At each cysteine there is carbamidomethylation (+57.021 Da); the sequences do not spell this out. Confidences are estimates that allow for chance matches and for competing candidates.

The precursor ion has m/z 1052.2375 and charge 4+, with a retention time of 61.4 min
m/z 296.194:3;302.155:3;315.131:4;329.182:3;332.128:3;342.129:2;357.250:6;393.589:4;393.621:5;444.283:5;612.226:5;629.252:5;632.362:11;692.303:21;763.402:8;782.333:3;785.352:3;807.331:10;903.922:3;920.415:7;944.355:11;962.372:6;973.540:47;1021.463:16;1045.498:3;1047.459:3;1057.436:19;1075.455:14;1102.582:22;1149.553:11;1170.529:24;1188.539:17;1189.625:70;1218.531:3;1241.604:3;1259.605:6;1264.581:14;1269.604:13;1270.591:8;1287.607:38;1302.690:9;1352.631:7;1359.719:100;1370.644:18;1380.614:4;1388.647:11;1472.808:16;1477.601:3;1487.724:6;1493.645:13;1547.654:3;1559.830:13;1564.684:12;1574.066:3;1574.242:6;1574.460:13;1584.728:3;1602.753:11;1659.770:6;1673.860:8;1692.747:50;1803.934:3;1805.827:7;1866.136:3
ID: ETEDTDDRILVTVDGLNDDGNLIGAANDDKTLDCNAEAK - 99%
Modified residues: only the fixed ones; Chemical formula: C170H277N49O73S; Calculated mass: 4204.9190 Da; Error: +0.5 ppm; Share of listed intensity explained: 49%; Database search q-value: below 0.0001; Order not fixed by the main ion series: E1-R8, L16-D19, G20-L22, G24-A25, N27-D28, C34-K39
Ions assigned: 315.131: NAE internal, 329.182: y3-H2O, 342.129: b3-H2O, 692.303: y6, 807.331: y7, 920.415: y8, 944.355: b8-H2O, 962.372: b8, 1021.463: y9, 1045.498: y20^2, 1047.459: a9, 1057.436: b9-H2O, 1075.455: b9, 1149.553: y10, 1170.529: b10-H2O, 1188.539: b10, 1259.605: a11, 1264.581: y11, 1269.604: b11-H2O, 1270.591: b11-NH3, 1287.607: b11, 1370.644: b12-H2O, 1388.647: b12, 1487.724: b13, 1493.645: y13, 1547.654: y14-NH3, 1564.684: y14, 1584.728: b14-H2O, 1602.753: b14, 1659.770: b15, 1692.747: y16, 1805.827: y17
Further peaks fit a co-eluting peptide: VMAENSLGLSEPLMTSSPIK/2 at m/z 1052.55, with 302.155: b3, 357.250: y3, 444.283: y4, 632.362: y6, 763.402: y7, 973.540: y9, 1102.582: y10, 1302.690: y12, 1359.719: y13, 1472.808: y14, 1559.830: y15

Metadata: The biological source of the sample is Schistosoma mansoni. Sample conditions: material: esophageal fragment; time: adult, 45 days after mouse infection. For digestion, trypsin was used.